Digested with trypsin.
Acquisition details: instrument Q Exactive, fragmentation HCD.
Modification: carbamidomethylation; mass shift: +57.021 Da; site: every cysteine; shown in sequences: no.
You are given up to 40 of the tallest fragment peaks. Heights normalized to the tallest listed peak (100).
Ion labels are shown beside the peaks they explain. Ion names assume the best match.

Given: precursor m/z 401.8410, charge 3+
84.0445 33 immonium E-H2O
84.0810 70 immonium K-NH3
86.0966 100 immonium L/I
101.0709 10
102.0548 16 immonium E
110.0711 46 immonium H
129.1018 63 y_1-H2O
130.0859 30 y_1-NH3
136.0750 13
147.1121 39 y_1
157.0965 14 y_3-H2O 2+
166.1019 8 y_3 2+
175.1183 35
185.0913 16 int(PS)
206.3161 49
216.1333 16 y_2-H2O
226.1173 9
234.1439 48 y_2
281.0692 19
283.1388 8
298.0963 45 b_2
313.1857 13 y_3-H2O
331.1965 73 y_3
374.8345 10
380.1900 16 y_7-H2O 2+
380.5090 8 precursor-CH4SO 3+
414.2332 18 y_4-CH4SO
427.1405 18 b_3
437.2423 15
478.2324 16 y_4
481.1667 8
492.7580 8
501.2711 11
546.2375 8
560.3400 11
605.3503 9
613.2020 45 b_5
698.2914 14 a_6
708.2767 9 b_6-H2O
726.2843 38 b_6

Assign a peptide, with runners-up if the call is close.
1. CHEEGLM[+15.9949]PSK - very high